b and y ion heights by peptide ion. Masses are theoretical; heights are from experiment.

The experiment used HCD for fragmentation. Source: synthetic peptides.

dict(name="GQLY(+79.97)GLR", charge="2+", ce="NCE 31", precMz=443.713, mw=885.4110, peaks={
    175.12: (190, "y1"),
    186.09: (460, "b2"),
    288.20: (40, "y2"),
    299.17: (30, "b3"),
    345.22: (310, "y3"),
    351.17: (140, "y5²⁺"),
    588.25: (830, "y4"),
    701.34: (1000, "y5")
})

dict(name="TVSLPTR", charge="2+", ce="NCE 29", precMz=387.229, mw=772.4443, peaks={
    175.12: (190, "y1"),
    201.12: (50, "b2"),
    243.66: (20, "y4²⁺"),
    276.17: (40, "y2"),
    288.16: (60, "b3"),
    373.22: (1000, "y3"),
    486.30: (790, "y4")
})

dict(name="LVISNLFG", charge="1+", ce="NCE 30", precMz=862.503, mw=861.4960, peaks={
    213.16: (818, "b2"),
    223.11: (273, "y2"),
    326.24: (364, "b3"),
    527.32: (1000, "b5"),
    640.40: (746, "b6"),
    650.35: (218, "y6")
})

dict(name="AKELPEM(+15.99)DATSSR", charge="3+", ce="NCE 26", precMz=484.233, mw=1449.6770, peaks={
    175.12: (20, "y1"),
    200.14: (140, "b2"),
    225.62: (20, "y4²⁺"),
    262.15: (40, "y2"),
    270.16: (20, "b5²⁺"),
    329.18: (100, "b3"),
    334.68: (50, "b6²⁺"),
    349.18: (280, "y3"),
    392.17: (110, "y7²⁺"),
    408.20: (80, "b7²⁺"),
    442.27: (530, "b4"),
    450.23: (940, "y4"),
    465.72: (70, "b8²⁺"),
    501.23: (50, "b9²⁺"),
    505.22: (1000, "y9²⁺"),
    521.27: (310, "y5"),
    539.32: (50, "b5"),
    551.76: (20, "b10²⁺"),
    561.76: (50, "y10²⁺"),
    636.29: (580, "y6"),
    668.36: (210, "b6"),
    690.33: (40, "y12²⁺"),
    783.33: (120, "y7"),
    815.40: (20, "b7"),
    912.37: (40, "y8"),
    930.42: (110, "b8"),
    1001.46: (20, "b9"),
    1009.43: (20, "y9")
})

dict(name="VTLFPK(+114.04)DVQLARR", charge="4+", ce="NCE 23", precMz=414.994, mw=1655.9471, peaks={
    201.12: (170, "b2"),
    215.14: (130, "y5³⁺"),
    314.21: (20, "b3"),
    322.20: (20, "y5²⁺"),
    367.22: (10, "y8³⁺"),
    371.74: (100, "y6²⁺"),
    399.57: (1000, "y9³⁺"),
    400.74: (110, "b6²⁺"),
    429.25: (240, "y7²⁺"),
    448.59: (440, "y10³⁺"),
    461.28: (30, "b4"),
    486.28: (260, "y11³⁺"),
    519.97: (140, "y12³⁺"),
    550.32: (40, "y8²⁺"),
    598.85: (560, "y9²⁺"),
    672.38: (260, "y10²⁺")
})

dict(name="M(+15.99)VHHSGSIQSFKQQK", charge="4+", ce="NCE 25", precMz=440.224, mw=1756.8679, peaks={
    147.11: (143, "y1"),
    247.11: (71, "b2"),
    261.12: (71, "b4²⁺"),
    304.63: (36, "b5²⁺"),
    333.14: (36, "b6²⁺"),
    376.66: (71, "b7²⁺"),
    383.22: (71, "y6²⁺"),
    384.17: (71, "b3"),
    403.23: (71, "y3"),
    433.20: (71, "b8²⁺"),
    447.25: (71, "y7²⁺"),
    458.91: (393, "y12³⁺"),
    497.23: (143, "b9²⁺"),
    503.79: (71, "y8²⁺"),
    504.60: (1000, "y13³⁺"),
    521.23: (71, "b4"),
    531.32: (179, "y4"),
    537.62: (357, "y14³⁺"),
    540.75: (107, "b10²⁺"),
    547.30: (179, "y9²⁺"),
    575.81: (428, "y10²⁺"),
    619.33: (500, "y11²⁺"),
    678.39: (71, "y5"),
    687.86: (250, "y12²⁺"),
    765.43: (250, "y6"),
    893.48: (36, "y7")
})